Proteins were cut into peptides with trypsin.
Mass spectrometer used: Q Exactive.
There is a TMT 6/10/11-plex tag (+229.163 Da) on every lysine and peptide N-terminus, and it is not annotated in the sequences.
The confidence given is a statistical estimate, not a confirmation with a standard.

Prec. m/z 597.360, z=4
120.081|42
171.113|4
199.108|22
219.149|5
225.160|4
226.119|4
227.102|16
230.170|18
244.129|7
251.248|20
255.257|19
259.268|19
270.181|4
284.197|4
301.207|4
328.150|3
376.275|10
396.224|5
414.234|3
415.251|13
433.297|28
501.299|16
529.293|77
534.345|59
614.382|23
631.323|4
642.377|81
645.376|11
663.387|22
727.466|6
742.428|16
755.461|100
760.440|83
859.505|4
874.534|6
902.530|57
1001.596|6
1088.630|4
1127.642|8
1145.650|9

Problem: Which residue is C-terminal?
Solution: Lysine (K).

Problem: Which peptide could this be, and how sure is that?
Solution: ANNLLFVSGVLGLVPETGK (near certain)

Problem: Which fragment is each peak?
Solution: 120.08 is immonium F | 171.11 is int(LG) | 199.11 is int(PE-CO) | 226.12 is int(VSG-H2O) | 227.10 is int(PE) | 230.17 is cleaved tag | 244.13 is int(VSG) | 270.18 is int(GVL) | 284.20 is int(LGL) | 301.21 is b1 | 328.15 is int(PET) | 376.28 is y1 | 415.25 is b2 | 433.30 is y2 | 501.30 is a3 | 529.29 is b3 | 534.35 is y3 | 614.38 is a4 | 642.38 is b4 | 645.38 is y4-H2O | 663.39 is y4 | 727.47 is a5 | 742.43 is y5-H2O | 755.46 is b5 | 760.44 is y5 | 859.51 is y6 | 874.53 is a6 | 902.53 is b6 | 1001.60 is b7 | 1088.63 is b8 | 1127.64 is b9-H2O | 1145.65 is b9

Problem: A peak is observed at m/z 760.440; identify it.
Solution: The ion observed at m/z 760.440 is y5. It represents the last 5 residues (PETGK), charge 1+.

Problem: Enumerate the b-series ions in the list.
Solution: b1, b2, b3, b4, b5, b6, b7, b8 and b9.

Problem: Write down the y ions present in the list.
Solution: y1, y2, y3, y4, y5 and y6.

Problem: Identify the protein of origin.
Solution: Uncharacterized protein (KIW84_054967, A0A9D5AJ66, Pisum sativum), residues 85 to 103.